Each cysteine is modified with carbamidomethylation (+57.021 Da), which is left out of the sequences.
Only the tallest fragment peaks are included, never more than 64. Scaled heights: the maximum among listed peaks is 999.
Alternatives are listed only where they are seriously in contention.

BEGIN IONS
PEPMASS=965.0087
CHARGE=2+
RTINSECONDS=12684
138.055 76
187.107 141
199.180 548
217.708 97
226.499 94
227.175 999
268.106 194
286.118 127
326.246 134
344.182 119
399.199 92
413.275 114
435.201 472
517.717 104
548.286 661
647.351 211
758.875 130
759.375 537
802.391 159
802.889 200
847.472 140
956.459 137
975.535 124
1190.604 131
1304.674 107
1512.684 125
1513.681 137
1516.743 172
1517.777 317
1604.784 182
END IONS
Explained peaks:
- 187.107: internal-VS
- 199.180: a2+
- 227.175: b2+
- 326.246: b3+
- 413.275: b4+
- 435.201: y3+
- 548.286: y4+
- 647.351: y5+
- 758.875: y13++
- 802.391: y14++
- 802.889: y14++ M+1
- 847.472: y7+
- 975.535: y8+
- 1190.604: y10+
- 1304.674: y11+
- 1516.743: y13+
Peptide call: LLVSPDNSQQSLVLCQK
Probability: 0.99
Mods: only the fixed ones | Calculated monoisotopic mass: 1928.0037 Da | Precursor mass error: -0.4 ppm | Share of listed intensity explained: 66% | Cleavages seen: 10 of 16 | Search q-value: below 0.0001 | From protein: Vesicle tethering protein Uso1/P115-like head domain-containing protein (TRIADDRAFT_24021, B3RTW8) | Location: 270-286 | Precursor neutral mass: 1928.003 Da | Order taken from the database: P5-D6, S8-Q9, S11-L12, C15-K17

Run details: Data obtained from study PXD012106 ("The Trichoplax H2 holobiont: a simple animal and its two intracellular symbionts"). Species sampled: Trichoplax sp. H2. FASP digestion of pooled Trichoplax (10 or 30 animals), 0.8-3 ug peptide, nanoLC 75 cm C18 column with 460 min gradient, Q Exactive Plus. Conditions of this sample: material: whole animals. Enzyme: trypsin. Fragmentation method: HCD.